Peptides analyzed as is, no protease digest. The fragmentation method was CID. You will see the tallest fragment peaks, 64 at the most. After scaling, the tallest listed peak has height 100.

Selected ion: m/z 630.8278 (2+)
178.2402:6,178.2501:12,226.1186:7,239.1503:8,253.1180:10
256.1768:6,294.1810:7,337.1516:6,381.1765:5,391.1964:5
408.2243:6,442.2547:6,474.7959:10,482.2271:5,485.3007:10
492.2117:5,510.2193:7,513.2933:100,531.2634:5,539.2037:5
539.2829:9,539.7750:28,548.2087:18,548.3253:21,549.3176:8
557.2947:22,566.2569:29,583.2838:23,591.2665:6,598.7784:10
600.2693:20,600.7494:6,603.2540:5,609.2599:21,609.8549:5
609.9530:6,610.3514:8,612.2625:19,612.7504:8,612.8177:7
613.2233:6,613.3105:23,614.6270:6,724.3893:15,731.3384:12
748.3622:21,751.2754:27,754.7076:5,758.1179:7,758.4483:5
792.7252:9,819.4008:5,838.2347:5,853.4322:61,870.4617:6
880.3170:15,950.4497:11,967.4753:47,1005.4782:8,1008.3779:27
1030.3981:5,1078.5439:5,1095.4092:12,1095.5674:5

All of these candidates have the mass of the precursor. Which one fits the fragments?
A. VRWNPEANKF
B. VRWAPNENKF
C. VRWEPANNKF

Answer: B
Matched b and y fragment ions: 9 for A, 13 for B and 9 for C.

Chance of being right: 99%
Fragment annotation: b2-NH3 = 239.1503, b2 = 256.1768, y2 = 294.1810, y3-NH3 = 391.1964, y3 = 408.2243, b3 = 442.2547, a4 = 485.3007, b4 = 513.2933, b9-H2O(2+) = 539.2829, b9-NH3(2+) = 539.7750, int PNENK = 583.2838, b5 = 610.3514, b6 = 724.3893, y6-NH3 = 731.3384, y6 = 748.3622, y7 = 819.4008, b7 = 853.4322, b8-NH3 = 950.4497, b8 = 967.4753, y8 = 1005.4782, b9-NH3 = 1078.5439, b9 = 1095.5674